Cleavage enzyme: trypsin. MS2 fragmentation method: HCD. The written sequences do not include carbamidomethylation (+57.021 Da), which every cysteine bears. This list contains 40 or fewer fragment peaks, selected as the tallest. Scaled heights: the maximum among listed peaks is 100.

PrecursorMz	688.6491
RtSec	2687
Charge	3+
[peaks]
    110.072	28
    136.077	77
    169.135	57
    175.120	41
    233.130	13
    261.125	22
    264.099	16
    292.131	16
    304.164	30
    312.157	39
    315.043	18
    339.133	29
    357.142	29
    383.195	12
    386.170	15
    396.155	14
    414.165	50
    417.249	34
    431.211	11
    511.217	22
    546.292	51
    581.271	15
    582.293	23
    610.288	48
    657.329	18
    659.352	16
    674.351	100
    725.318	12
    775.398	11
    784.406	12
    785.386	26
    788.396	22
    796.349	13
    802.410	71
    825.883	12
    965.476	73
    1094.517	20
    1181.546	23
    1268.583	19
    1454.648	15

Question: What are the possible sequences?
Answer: (-17.03)-QTSGGPVDASSEYQQELER
Reliability: firm, 99%

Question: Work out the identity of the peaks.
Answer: y1 175.120, y2 304.164, y3 417.249, y4 546.292, y5 674.351, y6 802.410, y7 965.476, y8 1094.517, y9 1181.546, y10 1268.583, y12 1454.648, y14++ 825.883, b4 357.142, b5 414.165, b6 511.217, b7 610.288, b8 725.318, b9 796.349, y5-NH3 657.329, y6-H2O 784.406, y6-NH3 785.386, b4-H2O 339.133, b5-H2O 396.155, a5 386.170, a7 582.293, internal YQ 292.131, internal PVD 312.157, internal PVDA 383.195, immonium Y 136.077

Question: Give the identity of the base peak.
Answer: m/z 674.351 is due to y5, that is, the last 5 residues (QELER), charge 1+.

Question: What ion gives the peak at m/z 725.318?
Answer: The peak at m/z 725.318 is b8: the first 8 residues (QTSGGPVD), charge 1+.

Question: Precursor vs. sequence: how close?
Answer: theoretical_mz=688.6433; error=+8.5 ppm.